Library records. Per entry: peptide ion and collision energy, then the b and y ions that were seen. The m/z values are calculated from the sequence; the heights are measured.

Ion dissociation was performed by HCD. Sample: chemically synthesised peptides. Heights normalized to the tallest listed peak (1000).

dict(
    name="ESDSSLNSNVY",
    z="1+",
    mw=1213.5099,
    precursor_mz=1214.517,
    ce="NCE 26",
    peaks=[(217.082,8,"b2"),(281.150,19,"y2"),(332.109,23,"b3"),(395.193,24,"y3"),(419.141,59,"b4"),(482.225,18,"y4"),(506.173,100,"b5"),(596.267,160,"y5"),(619.257,212,"b6"),(709.352,99,"y6"),(733.300,319,"b7"),(796.384,51,"y7"),(820.332,269,"b8"),(883.416,34,"y8"),(934.375,305,"b9"),(1033.443,1000,"b10")]
)

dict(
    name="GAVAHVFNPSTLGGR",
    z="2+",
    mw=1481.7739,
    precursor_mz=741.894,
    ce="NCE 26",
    peaks=[(175.119,65,"y1"),(228.134,112,"b3"),(299.171,36,"b4"),(436.230,429,"b5"),(535.299,651,"b6"),(592.812,641,"y11^2"),(628.331,238,"y12^2"),(677.865,109,"y13^2"),(682.367,199,"b7"),(687.378,366,"y7"),(796.410,120,"b8"),(801.421,244,"y8"),(948.490,1000,"y9"),(1047.558,493,"y10"),(1184.617,271,"y11")]
)

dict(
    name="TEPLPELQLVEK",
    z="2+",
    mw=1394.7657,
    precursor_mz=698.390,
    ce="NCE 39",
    peaks=[(147.113,725,"y1"),(231.098,861,"b2"),(276.155,181,"y2"),(328.150,181,"b3"),(375.224,163,"y3"),(478.277,720,"y8^2"),(488.308,226,"y4"),(583.345,83,"y10^2"),(616.366,180,"y5"),(729.451,301,"y6"),(858.493,228,"y7"),(908.472,84,"b8"),(955.546,1000,"y8"),(1165.683,92,"y10")]
)

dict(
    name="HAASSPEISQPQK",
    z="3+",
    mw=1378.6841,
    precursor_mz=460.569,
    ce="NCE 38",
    peaks=[(147.113,145,"y1"),(209.103,466,"b2"),(275.171,94,"y2"),(276.132,16,"b6^2"),(280.140,165,"b3"),(367.172,92,"b4"),(372.224,1000,"y3"),(397.196,18,"b8^2"),(454.204,485,"b5"),(587.315,253,"y5"),(680.300,312,"b7"),(700.399,152,"y6"),(829.441,43,"y7")]
)

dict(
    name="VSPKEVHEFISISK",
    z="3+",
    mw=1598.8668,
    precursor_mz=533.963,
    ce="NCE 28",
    peaks=[(147.113,90,"y1"),(187.108,309,"b2"),(234.145,126,"y2"),(347.229,24,"y3"),(389.216,74,"b7^2"),(412.255,5,"b4"),(434.261,80,"y4"),(453.738,80,"b8^2"),(480.761,58,"y8^2"),(527.272,86,"b9^2"),(530.295,132,"y9^2"),(541.298,49,"b5"),(547.345,63,"y5"),(583.814,24,"b10^2"),(594.817,67,"y10^2"),(627.330,35,"b11^2"),(640.366,16,"b6"),(658.864,138,"y11^2"),(683.872,5,"b12^2"),(694.413,121,"y6"),(707.390,1000,"y12^2"),(727.388,22,"b13^2"),(750.906,209,"y13^2"),(777.425,14,"b7"),(823.456,116,"y7"),(906.468,4,"b8"),(960.515,38,"y8"),(1059.583,19,"y9"),(1188.626,31,"y10")]
)

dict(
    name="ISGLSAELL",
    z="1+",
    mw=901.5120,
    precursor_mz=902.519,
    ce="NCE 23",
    peaks=[(445.266,68,"y4"),(529.298,253,"b6"),(532.298,121,"y5"),(658.341,1000,"b7"),(702.403,93,"y7"),(771.425,829,"b8")]
)

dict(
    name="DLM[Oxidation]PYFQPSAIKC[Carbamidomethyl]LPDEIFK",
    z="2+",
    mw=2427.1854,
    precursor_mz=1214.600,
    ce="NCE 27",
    peaks=[(147.113,33,"y1"),(229.118,52,"b2"),(294.181,215,"y2"),(376.154,213,"b3"),(407.265,70,"y3"),(536.308,108,"y4"),(636.270,122,"b5"),(748.388,355,"y6"),(759.405,34,"y13^2"),(783.338,222,"b6"),(823.435,52,"y14^2"),(840.910,19,"b14^2"),(861.472,74,"y7"),(896.969,86,"y15^2"),(911.397,260,"b7"),(1011.471,30,"b17^2"),(1021.502,120,"y8"),(1027.027,1000,"y17^2"),(1068.013,50,"b18^2"),(1100.544,113,"y18^2"),(1141.547,31,"b19^2"),(1149.597,160,"y9"),(1157.087,77,"y19^2"),(1166.519,31,"b10"),(1262.681,83,"y10"),(1279.603,40,"b11"),(1333.718,37,"y11"),(1420.750,54,"y12"),(1517.803,777,"y13"),(1567.728,23,"b13"),(1645.862,115,"y14"),(1680.812,105,"b14"),(1792.930,88,"y15"),(1892.892,30,"b16")]
)

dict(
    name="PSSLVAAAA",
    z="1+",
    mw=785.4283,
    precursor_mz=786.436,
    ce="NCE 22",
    peaks=[(185.092,7,"b2"),(272.124,24,"b3"),(303.166,7,"y4"),(385.208,160,"b4"),(402.235,43,"y5"),(484.277,471,"b5"),(515.319,13,"y6"),(555.314,457,"b6"),(602.351,16,"y7"),(626.351,812,"b7"),(697.388,1000,"b8")]
)

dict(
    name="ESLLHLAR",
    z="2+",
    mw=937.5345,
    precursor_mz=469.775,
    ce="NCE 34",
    peaks=[(175.119,203,"y1"),(217.082,137,"b2"),(246.156,191,"y2"),(248.653,521,"y4^2"),(305.195,196,"y5^2"),(330.166,80,"b3"),(359.240,447,"y3"),(361.737,75,"y6^2"),(405.253,108,"y7^2"),(443.250,7,"b4"),(496.299,1000,"y4"),(580.309,20,"b5"),(609.383,516,"y5"),(693.393,6,"b6"),(722.467,154,"y6"),(764.430,2,"b7"),(809.499,59,"y7")]
)

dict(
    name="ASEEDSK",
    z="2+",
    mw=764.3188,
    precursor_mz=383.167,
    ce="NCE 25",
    peaks=[(147.113,391,"y1"),(159.076,340,"b2"),(234.145,776,"y2"),(347.648,127,"y6^2"),(349.172,161,"y3"),(478.214,332,"y4"),(607.257,869,"y5"),(694.289,1000,"y6")]
)

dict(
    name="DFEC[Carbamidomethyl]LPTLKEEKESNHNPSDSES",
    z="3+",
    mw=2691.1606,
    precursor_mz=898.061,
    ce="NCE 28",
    peaks=[(106.050,88,"y1"),(263.103,433,"b2"),(392.145,295,"b3"),(524.183,70,"y5"),(552.176,264,"b4"),(621.236,434,"y6"),(665.260,80,"b5"),(735.279,92,"y7"),(810.385,120,"b13^2"),(853.901,116,"b14^2"),(1014.461,1000,"y18^2"),(1036.473,266,"b17^2"),(1071.003,265,"y19^2"),(1151.019,271,"y20^2"),(1186.029,120,"b20^2"),(1215.540,147,"y21^2"),(1229.545,83,"b21^2")]
)

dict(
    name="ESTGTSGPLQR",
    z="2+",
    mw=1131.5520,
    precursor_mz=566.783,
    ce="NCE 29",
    peaks=[(175.119,150,"y1"),(217.082,81,"b2"),(285.672,13,"y5^2"),(303.178,119,"y2"),(318.130,12,"b3"),(329.188,26,"y6^2"),(375.151,14,"b4"),(379.711,42,"y7^2"),(408.222,6,"y8^2"),(416.262,27,"y3"),(458.746,26,"y9^2"),(476.199,6,"b5"),(502.262,13,"y10^2"),(513.314,356,"y4"),(570.336,737,"y5"),(657.368,1000,"y6"),(758.416,312,"y7"),(815.437,514,"y8"),(916.485,257,"y9"),(1003.517,30,"y10")]
)

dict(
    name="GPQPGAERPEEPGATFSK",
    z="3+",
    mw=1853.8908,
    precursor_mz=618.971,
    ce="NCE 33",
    peaks=[(147.113,69,"y1"),(155.081,179,"b2"),(234.145,165,"y2"),(283.140,81,"b3"),(354.190,19,"y7^2"),(380.193,9,"b4"),(381.213,93,"y3"),(482.261,68,"y4"),(553.298,13,"y5"),(574.770,16,"b11^2"),(609.809,20,"y11^2"),(610.320,27,"y6"),(651.807,8,"b13^2"),(674.331,29,"y12^2"),(707.372,123,"y7"),(709.849,29,"y13^2"),(737.850,8,"b15^2"),(738.360,111,"y14^2"),(786.886,1000,"y15^2"),(836.415,14,"y8"),(850.916,35,"y16^2"),(1062.510,40,"y10"),(1148.533,29,"b11")]
)

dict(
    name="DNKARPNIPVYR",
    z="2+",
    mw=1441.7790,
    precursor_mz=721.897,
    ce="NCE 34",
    peaks=[(175.119,654,"y1"),(338.182,45,"y2"),(503.775,53,"b9^2"),(534.303,121,"y4"),(553.309,47,"b10^2"),(585.310,99,"b5"),(664.383,1000,"y11^2"),(858.483,302,"y7"),(909.490,64,"b8"),(1105.611,68,"b10"),(1268.675,71,"b11")]
)